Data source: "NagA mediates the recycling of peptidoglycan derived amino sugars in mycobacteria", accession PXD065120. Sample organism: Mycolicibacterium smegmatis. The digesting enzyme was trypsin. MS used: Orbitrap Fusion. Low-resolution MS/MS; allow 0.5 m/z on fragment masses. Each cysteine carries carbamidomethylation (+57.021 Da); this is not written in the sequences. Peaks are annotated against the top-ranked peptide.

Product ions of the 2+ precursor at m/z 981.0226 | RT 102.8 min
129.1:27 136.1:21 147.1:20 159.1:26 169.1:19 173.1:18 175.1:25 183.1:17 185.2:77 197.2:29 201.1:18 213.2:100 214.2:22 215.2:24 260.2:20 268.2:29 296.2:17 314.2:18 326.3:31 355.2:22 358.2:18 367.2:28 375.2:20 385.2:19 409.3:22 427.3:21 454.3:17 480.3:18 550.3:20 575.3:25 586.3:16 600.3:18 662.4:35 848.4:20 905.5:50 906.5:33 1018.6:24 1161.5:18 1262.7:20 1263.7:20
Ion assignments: 147.1 y1 +K | 260.2 y2 +L | 375.2 y3 +D | 575.3 y5 +AE | 662.4 y6 +S | 848.4 y7 +W | 905.5 y8 +G | 1018.6 y9 +L | 1262.7 y11 +PF | 213.2 b2 +IV | 326.3 b3 +L | 427.3 b4 +T | 129.1 y1-H2O | 358.2 y3-NH3 | 409.3 b4-H2O | 480.3 b5-H2O | 185.2 a2 | 159.1 imm W | 906.5 y8 13C
Shortlist: {"IVLTASGGPFLGWSAEDLK": "99%"}
PTMs: none
Molecular formula: C91H141N21O27
Calculated mass: 1960.0306 Da
Mass error: +0.0 ppm
Order not fixed by the main ion series: I1-V2, A5-G8, P9-F10, A15-E16